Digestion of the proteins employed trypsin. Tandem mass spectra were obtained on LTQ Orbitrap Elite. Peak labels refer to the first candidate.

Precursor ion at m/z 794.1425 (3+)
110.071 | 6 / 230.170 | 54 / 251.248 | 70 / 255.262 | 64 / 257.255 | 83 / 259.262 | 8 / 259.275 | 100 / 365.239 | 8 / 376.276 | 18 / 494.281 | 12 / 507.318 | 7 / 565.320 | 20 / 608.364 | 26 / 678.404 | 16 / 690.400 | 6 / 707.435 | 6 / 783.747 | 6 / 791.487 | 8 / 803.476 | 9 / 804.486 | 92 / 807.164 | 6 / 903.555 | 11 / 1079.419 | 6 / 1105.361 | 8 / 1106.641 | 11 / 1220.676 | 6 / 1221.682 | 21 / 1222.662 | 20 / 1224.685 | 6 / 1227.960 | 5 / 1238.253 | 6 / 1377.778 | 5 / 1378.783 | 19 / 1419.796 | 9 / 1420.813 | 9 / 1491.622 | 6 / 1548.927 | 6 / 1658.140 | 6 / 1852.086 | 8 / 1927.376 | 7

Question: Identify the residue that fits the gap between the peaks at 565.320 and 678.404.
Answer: Gap of 113.084 observed, consistent with residue mass 113.084 for leucine or isoleucine (L/I).

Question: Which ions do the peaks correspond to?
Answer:
376.276 y(1)+
507.318 y(2)+
608.364 y(3)+
707.435 y(4)+
804.486 y(5)+
903.555 y(6)+
494.281 b(2)+
565.320 b(3)+
678.404 b(4)+
791.487 b(5)+
690.400 y(4)-NH3+
365.239 a(1)+
230.170 whole tag

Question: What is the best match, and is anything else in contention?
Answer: [+229.1629]-YTALLK[+229.1629]DDVVPVTMK[+229.1629]
How sure: almost certain, 99%

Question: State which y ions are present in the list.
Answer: y1, y2, y3, y4, y5 and y6.

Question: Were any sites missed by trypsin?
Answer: The enzyme failed to cut after K6, giving a count of 1.

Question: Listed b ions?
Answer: b2, b3, b4 and b5.